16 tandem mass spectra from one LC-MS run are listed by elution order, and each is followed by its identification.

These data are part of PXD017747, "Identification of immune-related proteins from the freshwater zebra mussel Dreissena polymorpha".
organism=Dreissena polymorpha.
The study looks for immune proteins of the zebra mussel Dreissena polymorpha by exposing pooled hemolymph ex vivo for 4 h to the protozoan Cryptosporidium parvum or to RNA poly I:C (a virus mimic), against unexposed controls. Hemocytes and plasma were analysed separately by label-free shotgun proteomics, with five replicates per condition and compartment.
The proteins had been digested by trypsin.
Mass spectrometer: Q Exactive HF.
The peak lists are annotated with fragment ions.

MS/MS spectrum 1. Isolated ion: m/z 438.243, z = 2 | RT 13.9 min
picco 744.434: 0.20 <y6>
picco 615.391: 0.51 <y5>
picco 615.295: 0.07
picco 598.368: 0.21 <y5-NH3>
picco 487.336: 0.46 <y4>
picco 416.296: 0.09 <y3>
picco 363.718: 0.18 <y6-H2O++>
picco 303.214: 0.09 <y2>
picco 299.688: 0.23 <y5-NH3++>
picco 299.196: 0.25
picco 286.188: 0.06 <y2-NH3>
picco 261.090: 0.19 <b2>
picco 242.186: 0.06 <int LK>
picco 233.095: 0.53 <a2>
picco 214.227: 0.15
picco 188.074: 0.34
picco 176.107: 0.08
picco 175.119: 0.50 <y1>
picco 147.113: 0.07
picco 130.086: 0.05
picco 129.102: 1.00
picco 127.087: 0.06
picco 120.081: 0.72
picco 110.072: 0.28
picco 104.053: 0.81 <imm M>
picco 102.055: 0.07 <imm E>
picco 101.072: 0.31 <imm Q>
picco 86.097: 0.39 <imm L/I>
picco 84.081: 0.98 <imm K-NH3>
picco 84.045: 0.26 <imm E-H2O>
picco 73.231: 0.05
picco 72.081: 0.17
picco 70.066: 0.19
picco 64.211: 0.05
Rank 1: MEQALKR - near certain
PTMs: none | Backbone bonds with an ion: 6 of 6

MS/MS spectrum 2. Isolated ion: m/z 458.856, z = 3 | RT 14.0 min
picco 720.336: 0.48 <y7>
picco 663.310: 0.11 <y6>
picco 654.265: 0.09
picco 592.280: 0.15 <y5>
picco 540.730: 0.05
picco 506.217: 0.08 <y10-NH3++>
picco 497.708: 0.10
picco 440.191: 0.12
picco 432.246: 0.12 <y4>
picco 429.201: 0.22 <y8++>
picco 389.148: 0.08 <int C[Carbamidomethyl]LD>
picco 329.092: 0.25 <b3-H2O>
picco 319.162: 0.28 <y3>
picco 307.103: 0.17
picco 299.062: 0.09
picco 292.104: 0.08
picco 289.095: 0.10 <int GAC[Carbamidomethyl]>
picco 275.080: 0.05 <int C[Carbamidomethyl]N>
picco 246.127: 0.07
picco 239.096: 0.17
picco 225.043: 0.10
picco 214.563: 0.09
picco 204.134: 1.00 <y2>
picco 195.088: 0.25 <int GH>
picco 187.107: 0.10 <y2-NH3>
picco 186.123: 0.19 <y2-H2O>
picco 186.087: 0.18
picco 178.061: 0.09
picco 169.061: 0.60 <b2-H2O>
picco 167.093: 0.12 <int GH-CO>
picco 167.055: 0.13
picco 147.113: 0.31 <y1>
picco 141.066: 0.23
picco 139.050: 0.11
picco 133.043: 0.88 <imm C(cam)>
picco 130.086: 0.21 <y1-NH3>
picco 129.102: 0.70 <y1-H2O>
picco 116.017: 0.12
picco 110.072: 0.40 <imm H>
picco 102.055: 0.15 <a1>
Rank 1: EGC[Carbamidomethyl]NGHGAC[Carbamidomethyl]LDGK - near certain
PTMs: carbamidomethylation on C3 and carbamidomethylation on C9 | Backbone bonds with an ion: 8 of 12 | Protein: Reelin (DPMN_004902, A0A9D4RW06)

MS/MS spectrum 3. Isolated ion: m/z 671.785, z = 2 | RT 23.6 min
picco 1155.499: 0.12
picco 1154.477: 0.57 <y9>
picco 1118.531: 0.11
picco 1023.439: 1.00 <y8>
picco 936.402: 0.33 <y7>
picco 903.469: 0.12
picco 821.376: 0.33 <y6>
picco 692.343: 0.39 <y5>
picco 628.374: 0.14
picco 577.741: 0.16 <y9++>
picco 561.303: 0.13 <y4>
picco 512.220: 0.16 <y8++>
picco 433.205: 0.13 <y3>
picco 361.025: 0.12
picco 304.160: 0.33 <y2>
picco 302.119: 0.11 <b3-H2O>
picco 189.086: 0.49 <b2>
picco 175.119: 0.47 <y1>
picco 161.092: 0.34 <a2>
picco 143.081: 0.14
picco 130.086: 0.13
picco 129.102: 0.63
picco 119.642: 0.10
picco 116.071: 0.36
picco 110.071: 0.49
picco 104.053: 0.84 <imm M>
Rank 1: STMSDEMKEER - near certain
PTMs: none | Backbone bonds with an ion: 9 of 10

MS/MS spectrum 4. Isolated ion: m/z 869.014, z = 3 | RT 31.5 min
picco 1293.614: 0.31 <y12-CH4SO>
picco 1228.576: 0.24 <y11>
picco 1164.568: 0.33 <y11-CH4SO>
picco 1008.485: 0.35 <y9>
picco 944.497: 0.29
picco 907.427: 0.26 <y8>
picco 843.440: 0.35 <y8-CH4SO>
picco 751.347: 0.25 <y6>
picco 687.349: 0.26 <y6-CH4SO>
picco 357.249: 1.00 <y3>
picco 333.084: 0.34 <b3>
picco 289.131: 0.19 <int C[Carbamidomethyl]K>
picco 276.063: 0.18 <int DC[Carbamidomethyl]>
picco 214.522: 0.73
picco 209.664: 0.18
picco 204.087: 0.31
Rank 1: GDC[Carbamidomethyl]KGGTC[Carbamidomethyl]HC[Carbamidomethyl]DEGYTGVSC[Carbamidomethyl]M[Oxidation]PLK - very likely
PTMs: carbamidomethylation on C3, carbamidomethylation on C8, carbamidomethylation on C10, carbamidomethylation on C19 and oxidation on M20 | Backbone bonds with an ion: 6 of 22

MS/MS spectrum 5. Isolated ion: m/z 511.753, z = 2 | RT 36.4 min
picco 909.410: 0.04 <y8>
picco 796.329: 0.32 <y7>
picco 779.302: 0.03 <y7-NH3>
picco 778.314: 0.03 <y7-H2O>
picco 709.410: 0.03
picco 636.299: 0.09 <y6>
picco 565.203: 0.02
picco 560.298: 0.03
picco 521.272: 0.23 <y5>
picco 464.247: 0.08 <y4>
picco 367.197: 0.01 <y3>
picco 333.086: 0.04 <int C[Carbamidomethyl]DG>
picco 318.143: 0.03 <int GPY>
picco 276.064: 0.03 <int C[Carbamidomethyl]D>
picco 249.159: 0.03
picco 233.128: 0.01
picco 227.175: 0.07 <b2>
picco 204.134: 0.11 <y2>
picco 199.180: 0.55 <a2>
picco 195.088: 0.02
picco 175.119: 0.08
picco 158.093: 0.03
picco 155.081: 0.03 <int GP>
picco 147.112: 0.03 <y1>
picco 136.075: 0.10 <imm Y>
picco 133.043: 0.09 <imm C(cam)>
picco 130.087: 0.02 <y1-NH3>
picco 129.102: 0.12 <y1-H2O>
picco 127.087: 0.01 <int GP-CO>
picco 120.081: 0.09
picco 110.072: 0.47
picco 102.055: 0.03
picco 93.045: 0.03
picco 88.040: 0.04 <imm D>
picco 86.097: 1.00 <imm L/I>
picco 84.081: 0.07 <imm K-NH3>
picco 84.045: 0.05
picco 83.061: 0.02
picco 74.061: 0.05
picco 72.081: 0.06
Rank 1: LIC[Carbamidomethyl]DGPYGK - near certain
PTMs: carbamidomethylation on C3 | Backbone bonds with an ion: 8 of 8 | Protein: Macroglobulin domain-containing protein (DPMN_022705, A0A9D4SCJ8)

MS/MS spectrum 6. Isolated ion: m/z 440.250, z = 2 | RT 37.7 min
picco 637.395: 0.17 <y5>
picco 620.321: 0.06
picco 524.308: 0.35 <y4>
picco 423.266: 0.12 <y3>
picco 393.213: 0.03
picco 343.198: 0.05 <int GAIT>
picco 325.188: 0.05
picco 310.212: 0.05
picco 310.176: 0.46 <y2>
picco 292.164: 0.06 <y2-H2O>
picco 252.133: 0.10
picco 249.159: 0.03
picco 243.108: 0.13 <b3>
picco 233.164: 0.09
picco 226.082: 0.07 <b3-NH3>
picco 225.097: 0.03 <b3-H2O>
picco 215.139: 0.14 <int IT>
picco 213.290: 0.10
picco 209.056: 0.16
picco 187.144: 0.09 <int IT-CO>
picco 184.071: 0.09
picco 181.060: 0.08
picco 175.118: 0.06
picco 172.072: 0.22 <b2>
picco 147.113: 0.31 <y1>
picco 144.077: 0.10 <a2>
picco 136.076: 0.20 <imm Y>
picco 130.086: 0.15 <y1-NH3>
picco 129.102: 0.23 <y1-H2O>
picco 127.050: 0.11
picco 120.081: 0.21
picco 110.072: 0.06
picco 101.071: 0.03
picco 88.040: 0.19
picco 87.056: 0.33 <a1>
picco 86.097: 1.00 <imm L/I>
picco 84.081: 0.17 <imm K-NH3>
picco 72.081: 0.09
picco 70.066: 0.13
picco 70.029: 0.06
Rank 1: NGAITIYK - near certain
PTMs: none | Backbone bonds with an ion: 6 of 7 | Protein: Uncharacterized protein (DPMN_154730, A0A9D4FLN7)

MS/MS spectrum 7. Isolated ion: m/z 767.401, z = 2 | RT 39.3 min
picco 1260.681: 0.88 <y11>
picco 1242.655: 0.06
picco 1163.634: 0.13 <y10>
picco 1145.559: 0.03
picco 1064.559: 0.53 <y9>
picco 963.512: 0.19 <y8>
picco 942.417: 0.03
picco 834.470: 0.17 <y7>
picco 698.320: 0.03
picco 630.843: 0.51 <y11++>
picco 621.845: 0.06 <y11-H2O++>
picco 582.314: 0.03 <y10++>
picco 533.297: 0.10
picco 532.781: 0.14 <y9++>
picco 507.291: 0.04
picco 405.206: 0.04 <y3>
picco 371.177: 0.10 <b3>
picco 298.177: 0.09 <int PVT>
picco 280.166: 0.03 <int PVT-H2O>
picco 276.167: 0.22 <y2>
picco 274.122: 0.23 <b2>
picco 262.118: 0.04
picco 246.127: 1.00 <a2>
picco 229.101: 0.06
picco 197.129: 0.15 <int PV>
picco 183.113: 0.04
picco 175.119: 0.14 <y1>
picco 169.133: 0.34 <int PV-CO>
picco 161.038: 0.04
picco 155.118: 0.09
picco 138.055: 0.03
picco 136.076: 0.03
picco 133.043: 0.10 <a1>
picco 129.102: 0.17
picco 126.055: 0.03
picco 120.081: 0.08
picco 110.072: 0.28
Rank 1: C[Carbamidomethyl]LPVTESTLKETR - near certain
PTMs: carbamidomethylation on C1 | Backbone bonds with an ion: 8 of 12 | Protein: Uncharacterized protein (DPMN_145644, A0A9D4J1D9)

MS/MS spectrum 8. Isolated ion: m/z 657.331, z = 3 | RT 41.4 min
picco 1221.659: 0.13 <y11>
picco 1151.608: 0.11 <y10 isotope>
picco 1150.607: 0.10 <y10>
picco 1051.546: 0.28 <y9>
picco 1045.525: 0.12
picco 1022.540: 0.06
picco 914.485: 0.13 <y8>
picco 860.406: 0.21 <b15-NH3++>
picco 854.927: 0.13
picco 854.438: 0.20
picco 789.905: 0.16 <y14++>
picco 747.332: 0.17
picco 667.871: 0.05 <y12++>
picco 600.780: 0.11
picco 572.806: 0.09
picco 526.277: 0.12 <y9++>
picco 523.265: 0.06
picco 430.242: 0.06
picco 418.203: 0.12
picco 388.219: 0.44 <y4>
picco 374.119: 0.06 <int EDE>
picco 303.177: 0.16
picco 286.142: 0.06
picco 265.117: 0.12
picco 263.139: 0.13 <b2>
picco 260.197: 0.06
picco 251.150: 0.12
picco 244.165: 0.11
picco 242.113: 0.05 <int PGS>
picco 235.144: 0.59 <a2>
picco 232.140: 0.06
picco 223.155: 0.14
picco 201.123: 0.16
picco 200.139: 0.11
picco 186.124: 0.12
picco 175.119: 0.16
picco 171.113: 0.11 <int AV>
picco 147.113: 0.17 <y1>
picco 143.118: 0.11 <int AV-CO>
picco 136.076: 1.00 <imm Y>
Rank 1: VYEDELAVHC[Carbamidomethyl]RPIPGSK - near certain
PTMs: carbamidomethylation on C10 | Backbone bonds with an ion: 9 of 16 | Protein: Protein-glucosylgalactosylhydroxylysine glucosidase (DPMN_096779, A0A9D4L912)

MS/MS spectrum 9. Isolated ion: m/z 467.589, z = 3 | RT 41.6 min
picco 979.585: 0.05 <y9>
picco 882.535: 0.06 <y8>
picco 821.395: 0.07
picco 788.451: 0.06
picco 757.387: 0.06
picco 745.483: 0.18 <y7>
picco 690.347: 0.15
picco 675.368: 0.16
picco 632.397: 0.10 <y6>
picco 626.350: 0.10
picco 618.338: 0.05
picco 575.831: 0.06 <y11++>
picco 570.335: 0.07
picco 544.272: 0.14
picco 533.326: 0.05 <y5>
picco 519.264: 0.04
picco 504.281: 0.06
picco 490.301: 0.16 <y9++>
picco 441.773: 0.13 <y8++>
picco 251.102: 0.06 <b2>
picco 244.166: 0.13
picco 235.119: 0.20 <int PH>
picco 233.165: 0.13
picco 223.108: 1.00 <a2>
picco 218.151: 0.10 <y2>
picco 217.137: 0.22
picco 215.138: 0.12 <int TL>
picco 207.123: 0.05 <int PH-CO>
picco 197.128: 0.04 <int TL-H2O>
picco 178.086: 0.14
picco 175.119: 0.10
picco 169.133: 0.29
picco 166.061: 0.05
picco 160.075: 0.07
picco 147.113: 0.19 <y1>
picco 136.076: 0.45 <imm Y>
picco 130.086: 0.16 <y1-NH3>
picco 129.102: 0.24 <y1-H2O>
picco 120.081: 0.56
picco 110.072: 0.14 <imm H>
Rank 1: SYGNPHLVTTLAK - near certain
PTMs: none | Backbone bonds with an ion: 8 of 12 | Protein: Aminotransferase class I/classII large domain-containing protein (DPMN_152896, A0A9D4FMR8)

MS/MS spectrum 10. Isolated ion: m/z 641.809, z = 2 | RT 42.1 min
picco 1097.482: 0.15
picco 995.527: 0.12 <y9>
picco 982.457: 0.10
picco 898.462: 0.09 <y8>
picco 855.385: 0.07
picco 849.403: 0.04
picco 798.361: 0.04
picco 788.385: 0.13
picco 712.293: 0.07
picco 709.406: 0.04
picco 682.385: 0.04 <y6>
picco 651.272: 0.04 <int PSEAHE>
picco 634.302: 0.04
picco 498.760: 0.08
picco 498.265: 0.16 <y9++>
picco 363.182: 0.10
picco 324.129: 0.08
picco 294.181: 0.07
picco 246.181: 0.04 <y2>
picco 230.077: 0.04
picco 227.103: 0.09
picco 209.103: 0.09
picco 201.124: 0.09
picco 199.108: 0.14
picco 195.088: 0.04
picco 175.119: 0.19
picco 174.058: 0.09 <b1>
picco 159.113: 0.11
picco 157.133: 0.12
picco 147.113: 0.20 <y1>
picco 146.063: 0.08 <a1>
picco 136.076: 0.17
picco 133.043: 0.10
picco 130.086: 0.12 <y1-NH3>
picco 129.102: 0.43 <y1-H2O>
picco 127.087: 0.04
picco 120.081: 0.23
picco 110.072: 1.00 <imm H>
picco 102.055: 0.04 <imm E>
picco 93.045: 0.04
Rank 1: [Acetyl]-MNPSEAHEVVK - near certain
PTMs: acetylation on the N-terminus | Backbone bonds with an ion: 6 of 10 | Protein: non-specific serine/threonine protein kinase (DPMN_097458, A0A9D4LBT6)

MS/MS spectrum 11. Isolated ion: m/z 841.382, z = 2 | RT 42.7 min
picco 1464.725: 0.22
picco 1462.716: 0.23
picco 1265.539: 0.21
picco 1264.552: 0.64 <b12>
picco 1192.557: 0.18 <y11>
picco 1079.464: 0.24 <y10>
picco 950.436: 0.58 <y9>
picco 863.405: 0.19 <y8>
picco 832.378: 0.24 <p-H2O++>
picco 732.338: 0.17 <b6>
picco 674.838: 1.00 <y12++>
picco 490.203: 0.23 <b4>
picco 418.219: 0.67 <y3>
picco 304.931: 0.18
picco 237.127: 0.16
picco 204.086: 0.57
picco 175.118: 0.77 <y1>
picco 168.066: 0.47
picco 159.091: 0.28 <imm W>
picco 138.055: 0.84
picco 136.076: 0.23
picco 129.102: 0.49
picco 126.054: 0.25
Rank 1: MSDRLESSASAEWGR - near certain
PTMs: none | Backbone bonds with an ion: 7 of 14 | Protein: Uncharacterized protein (DPMN_105037, A0A9D4HGB3)

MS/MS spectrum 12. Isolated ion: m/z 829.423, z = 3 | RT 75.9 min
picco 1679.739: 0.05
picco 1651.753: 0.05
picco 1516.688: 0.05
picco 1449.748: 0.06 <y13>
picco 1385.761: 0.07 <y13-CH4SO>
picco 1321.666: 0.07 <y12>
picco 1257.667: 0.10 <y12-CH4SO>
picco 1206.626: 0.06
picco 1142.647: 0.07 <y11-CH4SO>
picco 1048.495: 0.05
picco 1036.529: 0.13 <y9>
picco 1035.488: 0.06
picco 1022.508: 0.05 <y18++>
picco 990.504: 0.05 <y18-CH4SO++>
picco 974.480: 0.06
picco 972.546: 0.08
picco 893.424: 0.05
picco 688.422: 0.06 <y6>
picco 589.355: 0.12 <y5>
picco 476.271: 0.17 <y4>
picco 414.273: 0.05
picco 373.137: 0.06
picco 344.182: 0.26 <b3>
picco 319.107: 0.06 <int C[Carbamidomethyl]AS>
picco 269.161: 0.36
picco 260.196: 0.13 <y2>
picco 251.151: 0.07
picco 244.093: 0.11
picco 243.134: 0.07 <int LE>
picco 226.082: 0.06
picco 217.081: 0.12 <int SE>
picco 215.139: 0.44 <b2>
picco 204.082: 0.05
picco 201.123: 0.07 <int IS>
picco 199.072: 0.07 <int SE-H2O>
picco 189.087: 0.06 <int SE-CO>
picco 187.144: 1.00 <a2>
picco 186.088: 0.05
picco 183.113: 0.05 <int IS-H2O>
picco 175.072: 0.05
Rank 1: TLEVC[Carbamidomethyl]ASYLKDGISNM[Oxidation]VISEIK - near certain
PTMs: carbamidomethylation on C5 and oxidation on M16 | Backbone bonds with an ion: 10 of 21 | Protein: Alpha-2-macroglobulin (DPMN_107739, A0A9D4K7I7)

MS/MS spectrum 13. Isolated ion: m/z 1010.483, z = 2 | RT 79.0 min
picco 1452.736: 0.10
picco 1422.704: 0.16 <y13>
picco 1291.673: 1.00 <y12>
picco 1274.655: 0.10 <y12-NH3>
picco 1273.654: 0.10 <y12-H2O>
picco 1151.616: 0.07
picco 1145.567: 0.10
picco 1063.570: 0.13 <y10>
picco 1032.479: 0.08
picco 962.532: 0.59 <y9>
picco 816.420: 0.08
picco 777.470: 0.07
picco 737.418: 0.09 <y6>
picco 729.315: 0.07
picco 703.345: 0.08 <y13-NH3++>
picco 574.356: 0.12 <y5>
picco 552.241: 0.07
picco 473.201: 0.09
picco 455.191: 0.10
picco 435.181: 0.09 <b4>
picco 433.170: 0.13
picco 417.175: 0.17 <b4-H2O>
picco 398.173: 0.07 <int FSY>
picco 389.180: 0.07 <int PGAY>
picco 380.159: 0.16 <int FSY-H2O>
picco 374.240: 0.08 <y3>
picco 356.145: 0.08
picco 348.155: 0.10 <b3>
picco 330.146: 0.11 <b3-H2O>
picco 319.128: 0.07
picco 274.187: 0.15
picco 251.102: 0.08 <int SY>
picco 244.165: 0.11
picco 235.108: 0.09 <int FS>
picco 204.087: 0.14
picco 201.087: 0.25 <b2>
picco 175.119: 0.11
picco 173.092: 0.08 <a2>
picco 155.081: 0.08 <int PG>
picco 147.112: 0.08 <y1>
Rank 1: AEFSYMPMTPGAYSINIK - near certain
PTMs: none | Backbone bonds with an ion: 11 of 17 | Protein: Filamin-A (DPMN_032751, A0A9D4RKE0)

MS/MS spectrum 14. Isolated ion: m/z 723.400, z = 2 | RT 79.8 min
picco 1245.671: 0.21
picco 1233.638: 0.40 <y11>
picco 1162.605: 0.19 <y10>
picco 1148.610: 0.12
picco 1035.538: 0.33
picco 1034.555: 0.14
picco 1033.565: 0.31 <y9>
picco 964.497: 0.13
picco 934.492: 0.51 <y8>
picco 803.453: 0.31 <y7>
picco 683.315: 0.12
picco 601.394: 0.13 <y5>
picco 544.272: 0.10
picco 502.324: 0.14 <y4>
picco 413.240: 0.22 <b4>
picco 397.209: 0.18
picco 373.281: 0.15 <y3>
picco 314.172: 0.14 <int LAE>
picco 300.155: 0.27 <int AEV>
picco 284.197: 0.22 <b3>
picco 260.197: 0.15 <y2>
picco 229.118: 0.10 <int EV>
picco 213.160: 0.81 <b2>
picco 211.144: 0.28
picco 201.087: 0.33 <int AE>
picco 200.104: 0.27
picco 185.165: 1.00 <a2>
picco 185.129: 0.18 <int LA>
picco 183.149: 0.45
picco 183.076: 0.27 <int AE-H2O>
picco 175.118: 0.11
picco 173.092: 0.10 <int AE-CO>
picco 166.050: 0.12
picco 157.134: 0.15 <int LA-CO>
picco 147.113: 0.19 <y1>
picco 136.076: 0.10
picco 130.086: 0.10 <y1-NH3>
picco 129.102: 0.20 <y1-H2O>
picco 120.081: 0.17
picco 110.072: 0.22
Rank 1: VLAEVMSDVELLK - near certain
PTMs: none | Backbone bonds with an ion: 10 of 12

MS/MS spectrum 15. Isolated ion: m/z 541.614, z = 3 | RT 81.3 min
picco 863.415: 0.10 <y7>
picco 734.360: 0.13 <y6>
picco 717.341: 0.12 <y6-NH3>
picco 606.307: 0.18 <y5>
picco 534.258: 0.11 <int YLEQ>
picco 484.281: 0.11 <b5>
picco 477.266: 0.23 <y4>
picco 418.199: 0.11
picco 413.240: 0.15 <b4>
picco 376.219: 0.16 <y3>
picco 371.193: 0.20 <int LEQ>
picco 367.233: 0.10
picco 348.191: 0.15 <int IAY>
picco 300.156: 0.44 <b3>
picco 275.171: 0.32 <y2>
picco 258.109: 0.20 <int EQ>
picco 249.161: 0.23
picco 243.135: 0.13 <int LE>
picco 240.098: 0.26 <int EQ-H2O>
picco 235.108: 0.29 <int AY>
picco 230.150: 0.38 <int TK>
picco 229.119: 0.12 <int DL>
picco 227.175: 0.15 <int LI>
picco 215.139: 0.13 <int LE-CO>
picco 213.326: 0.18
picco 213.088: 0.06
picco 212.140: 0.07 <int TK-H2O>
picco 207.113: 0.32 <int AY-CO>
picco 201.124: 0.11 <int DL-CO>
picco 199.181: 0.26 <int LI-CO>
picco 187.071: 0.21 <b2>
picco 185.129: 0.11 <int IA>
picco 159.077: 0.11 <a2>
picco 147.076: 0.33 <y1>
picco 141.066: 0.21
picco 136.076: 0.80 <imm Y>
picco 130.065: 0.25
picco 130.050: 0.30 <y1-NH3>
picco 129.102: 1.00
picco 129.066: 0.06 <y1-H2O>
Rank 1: ADLIAYLEQETTKQ - near certain
PTMs: none | Backbone bonds with an ion: 11 of 13 | Protein: Cytochrome c domain-containing protein (DPMN_149556, A0A9D4FHL8)

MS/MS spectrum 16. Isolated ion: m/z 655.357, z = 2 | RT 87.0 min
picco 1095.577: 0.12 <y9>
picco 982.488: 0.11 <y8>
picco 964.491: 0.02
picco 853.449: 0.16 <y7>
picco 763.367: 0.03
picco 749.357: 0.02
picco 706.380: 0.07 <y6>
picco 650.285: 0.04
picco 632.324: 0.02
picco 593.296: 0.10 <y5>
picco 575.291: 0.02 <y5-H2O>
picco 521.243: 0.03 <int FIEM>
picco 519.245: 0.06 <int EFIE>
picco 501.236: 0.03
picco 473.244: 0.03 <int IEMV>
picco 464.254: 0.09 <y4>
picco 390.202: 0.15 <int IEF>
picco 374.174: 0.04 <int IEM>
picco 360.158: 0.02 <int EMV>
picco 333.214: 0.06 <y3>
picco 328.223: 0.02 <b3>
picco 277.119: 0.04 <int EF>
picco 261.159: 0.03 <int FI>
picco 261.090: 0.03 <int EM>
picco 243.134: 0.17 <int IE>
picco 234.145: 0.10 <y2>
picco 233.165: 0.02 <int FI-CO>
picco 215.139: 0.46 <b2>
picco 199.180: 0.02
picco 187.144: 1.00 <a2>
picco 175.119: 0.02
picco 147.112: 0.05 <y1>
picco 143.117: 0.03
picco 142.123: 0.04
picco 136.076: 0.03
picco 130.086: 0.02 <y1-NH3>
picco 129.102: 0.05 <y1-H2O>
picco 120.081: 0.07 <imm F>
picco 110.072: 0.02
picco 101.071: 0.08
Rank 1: TIIEFIEMVSK - near certain
PTMs: none | Backbone bonds with an ion: 9 of 10 | Protein: Cytosol aminopeptidase (DPMN_167154, A0A9D4IYI9)